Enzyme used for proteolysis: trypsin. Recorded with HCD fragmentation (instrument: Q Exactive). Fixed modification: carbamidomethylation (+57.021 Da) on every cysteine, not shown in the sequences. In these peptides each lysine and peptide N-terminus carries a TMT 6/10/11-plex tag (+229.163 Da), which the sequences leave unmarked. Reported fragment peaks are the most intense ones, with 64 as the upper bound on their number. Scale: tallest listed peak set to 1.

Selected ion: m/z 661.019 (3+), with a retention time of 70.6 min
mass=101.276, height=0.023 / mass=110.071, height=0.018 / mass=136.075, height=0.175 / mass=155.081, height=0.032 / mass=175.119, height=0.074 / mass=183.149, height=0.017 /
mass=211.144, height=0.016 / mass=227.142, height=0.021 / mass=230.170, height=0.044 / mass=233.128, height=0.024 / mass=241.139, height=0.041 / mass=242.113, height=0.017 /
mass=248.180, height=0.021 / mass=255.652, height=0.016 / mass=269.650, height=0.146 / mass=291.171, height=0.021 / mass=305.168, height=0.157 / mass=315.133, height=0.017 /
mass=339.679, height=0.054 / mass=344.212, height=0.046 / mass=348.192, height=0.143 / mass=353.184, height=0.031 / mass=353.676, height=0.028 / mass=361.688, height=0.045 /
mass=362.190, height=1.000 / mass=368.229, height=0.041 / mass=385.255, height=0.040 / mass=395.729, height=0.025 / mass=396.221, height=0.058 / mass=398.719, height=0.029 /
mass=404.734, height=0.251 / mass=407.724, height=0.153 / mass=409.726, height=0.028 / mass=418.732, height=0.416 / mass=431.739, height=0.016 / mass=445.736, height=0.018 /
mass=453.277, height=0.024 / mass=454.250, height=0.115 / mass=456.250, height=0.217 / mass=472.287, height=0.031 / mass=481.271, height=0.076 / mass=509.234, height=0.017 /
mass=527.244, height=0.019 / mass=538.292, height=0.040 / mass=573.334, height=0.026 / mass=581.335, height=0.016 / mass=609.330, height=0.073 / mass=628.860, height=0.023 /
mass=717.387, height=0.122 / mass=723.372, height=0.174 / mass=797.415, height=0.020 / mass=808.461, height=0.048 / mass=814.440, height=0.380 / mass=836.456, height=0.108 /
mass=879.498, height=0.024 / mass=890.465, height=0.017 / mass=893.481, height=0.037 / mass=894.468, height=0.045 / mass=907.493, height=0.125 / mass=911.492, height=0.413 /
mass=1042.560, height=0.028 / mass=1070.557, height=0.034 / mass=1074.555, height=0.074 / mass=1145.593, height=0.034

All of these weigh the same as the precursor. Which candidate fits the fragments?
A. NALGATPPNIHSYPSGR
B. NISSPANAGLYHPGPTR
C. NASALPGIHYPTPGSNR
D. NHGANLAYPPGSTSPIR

Answer: D
A count of matched b and y ions gives 2 for A, 2 for B, 2 for C and 25 for D.

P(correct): 0.99
Fragment matches: immonium H (110.071), immonium Y (136.075), internal-PG (155.081), y1 (175.119), internal-PI-CO (183.149), internal-PI (211.144), cleaved tag (230.170), b2(2+) (241.139), internal-PGS (242.113), b3(2+) (269.650), b4(2+) (305.168), b1 (344.212), internal-LAY (348.192), b5-H2O(2+) (353.184), b5-NH3(2+) (353.676), b5(2+) (362.190), y3-NH3 (368.229), y3 (385.255), y8-H2O(2+) (398.719), y8(2+) (407.724), b6-H2O(2+) (409.726), b6(2+) (418.732), b7-NH3(2+) (445.736), a2 (453.277), b7(2+) (454.250), y9(2+) (456.250), y4 (472.287), b2 (481.271), internal-PPGSTS (527.244), b3 (538.292), y5 (573.334), a4 (581.335), b4 (609.330), y7 (717.387), b5 (723.372), y8-NH3 (797.415), a6 (808.461), y8 (814.440), b6 (836.456), a7 (879.498), b7-NH3 (890.465), y9-H2O (893.481), y9-NH3 (894.468), b7 (907.493), y9 (911.492), a8 (1042.560), b8 (1070.557), y10 (1074.555), y11 (1145.593)